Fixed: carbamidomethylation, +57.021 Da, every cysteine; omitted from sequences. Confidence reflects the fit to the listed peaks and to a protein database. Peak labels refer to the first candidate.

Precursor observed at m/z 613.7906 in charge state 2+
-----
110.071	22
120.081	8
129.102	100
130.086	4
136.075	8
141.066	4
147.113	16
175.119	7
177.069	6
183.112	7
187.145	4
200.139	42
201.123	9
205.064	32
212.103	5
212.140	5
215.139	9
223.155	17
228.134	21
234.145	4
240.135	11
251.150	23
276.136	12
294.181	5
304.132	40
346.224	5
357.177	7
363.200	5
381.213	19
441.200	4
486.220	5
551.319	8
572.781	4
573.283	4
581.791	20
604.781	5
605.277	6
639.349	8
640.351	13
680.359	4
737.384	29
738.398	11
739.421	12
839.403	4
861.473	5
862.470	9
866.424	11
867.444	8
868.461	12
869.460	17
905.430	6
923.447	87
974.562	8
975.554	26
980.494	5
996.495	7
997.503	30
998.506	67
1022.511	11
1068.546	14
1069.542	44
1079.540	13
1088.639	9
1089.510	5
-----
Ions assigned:
147.113,y1
294.181,y2
381.213,y3
551.319,y5
680.359,y6
737.384,y7
866.424,y8
923.447,y9
1022.511,y10
1079.540,y11
205.064,b2
304.132,b3
129.102,y1-H2O
130.086,y1-NH3
363.200,y3-H2O
905.430,y9-H2O
141.066,b2-CH4SO
240.135,b3-CH4SO
177.069,a2
276.136,a3
581.791,precursor-CH4SO²⁺
604.781,precursor-H2O²⁺
605.277,precursor-NH3²⁺
357.177,internal GEGI
120.081,imm. F
ID: M(+15.99)GVGEGEGISFK (0.99)
Elemental formula: C52H83N13O19S
Mass error: +1.4 ppm
Share of listed intensity explained: 48%
Bond coverage: 10 of 11
Precursor neutral mass: 1225.567 Da

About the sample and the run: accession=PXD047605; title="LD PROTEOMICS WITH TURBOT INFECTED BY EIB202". The sample is from Scophthalmus maximus. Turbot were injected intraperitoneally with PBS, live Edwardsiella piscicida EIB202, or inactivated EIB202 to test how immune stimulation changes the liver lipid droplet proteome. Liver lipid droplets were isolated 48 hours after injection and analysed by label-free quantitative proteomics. Conditions of this sample: material: liver lipid droplets; time: 48 hours post-injection; treatment: PBS injection (control). The peptides come from proteins digested with trypsin. The instrument was Q Exactive HF, and the fragmentation method was HCD.